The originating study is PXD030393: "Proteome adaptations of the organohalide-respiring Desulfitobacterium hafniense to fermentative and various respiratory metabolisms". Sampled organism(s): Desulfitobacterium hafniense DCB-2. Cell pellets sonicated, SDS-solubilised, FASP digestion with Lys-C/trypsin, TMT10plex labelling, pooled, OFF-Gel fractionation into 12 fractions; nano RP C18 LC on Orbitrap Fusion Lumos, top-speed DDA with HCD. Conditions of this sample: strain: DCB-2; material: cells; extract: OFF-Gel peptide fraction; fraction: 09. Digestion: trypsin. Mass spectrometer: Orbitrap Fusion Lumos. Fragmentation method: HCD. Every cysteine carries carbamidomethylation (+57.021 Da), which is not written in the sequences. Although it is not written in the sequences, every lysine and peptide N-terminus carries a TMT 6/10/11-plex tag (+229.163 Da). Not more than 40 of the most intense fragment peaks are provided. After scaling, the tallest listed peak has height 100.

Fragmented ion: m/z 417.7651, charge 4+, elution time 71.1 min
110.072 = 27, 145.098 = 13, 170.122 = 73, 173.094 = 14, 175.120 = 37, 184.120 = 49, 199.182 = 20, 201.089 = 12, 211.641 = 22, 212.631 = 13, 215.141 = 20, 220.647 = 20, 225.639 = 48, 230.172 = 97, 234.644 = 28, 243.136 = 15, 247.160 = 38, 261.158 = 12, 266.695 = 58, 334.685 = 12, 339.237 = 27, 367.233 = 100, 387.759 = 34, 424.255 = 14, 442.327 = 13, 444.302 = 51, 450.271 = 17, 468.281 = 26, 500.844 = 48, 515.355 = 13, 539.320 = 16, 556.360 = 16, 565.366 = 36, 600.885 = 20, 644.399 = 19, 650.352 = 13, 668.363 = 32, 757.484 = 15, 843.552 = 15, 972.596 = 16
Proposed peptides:
#1 HTAELLLEKR: very high
Monoisotopic mass: 1667.0136 Da; Error: +10.6 ppm; Intensity explained: 79%; Bond coverage: 8 of 9; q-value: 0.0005; Protein match: 4Fe-4S ferredoxin-type domain-containing protein (Dhaf_3083, B8G045); Residues: 704-713; Precursor neutral mass: 1667.031 Da
Assignments: 110.072 is imm(H) | 145.098 is internal TA-CO | 173.094 is internal TA | 175.120 is y1+ | 184.120 is b1++ | 201.089 is internal AE | 215.141 is internal EL-CO | 225.639 is b2-H2O++ | 230.172 is tag ion | 234.644 is b2++ | 243.136 is internal EL | 261.158 is b3-H2O++ | 266.695 is y2++ | 334.685 is b4++ | 339.237 is a1+ | 367.233 is b1+ | 387.759 is y4++ | 444.302 is y5++ | 450.271 is b2-H2O+ | 468.281 is b2+ | 500.844 is y6++ | 515.355 is y2-NH3+ | 539.320 is b3+ | 556.360 is y7-H2O++ | 565.366 is y7++ | 600.885 is y8++ | 644.399 is y3-NH3+ | 650.352 is b4-H2O+ | 668.363 is b4+ | 757.484 is y4-NH3+